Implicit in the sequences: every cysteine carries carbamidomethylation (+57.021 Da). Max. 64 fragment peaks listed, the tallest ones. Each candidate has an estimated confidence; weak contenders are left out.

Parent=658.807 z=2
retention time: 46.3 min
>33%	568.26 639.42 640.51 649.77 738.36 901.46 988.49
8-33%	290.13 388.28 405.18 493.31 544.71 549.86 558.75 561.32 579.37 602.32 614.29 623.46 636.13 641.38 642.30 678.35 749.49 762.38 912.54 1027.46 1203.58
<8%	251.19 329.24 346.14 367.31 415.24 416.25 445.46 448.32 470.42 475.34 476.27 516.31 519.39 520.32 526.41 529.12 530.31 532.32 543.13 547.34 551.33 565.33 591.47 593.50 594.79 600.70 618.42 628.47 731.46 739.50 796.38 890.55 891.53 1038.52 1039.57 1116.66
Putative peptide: ISQSYVAYDDR
How sure: confident
Close rivals: -
Molecular formula: C57H85N15O21; Monoisotopic mass: 1315.6044 Da; Bonds covered: 9 of 10; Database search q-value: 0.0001; From protein: Uncharacterized protein YxiF (yxiF, P42298); Protein's organism: Bacillus subtilis; Neutral mass: 1315.599 Da; Residues whose order the peaks leave open: D10-R11
Assignments: 738.36 (y6) | 639.42 (y5) | 649.77 (precursor-H2O^2+) | 568.26 (y4) | 988.49 (y8) | 901.46 (y7) | 558.75 (y9^2+) | 549.86 (y9-H2O^2+) | 405.18 (y3) | 579.37 (b5) | 749.49 (b7) | 602.32 (y10^2+) | 561.32 (b5-H2O) | 290.13 (y2) | 678.35 (b6) | 912.54 (b8) | 1027.46 (b9) | 1203.58 (y10) | 388.28 (a4) | 1116.66 (y9) | 739.50 (y6 isotope) | 731.46 (b7-H2O) | 416.25 (b4) | 329.24 (b3)

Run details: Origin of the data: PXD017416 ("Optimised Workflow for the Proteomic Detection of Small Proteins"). Sample source (organism): Bacillus subtilis subsp. subtilis str. 168. The sample: strain: 168 trp+; material: cells; extract: trypsin digest; method: LTQ Orbitrap Elite, CID. The sample was digested using trypsin. MS2 fragmentation method: CID. Fragment m/z values are accurate only to about 0.5.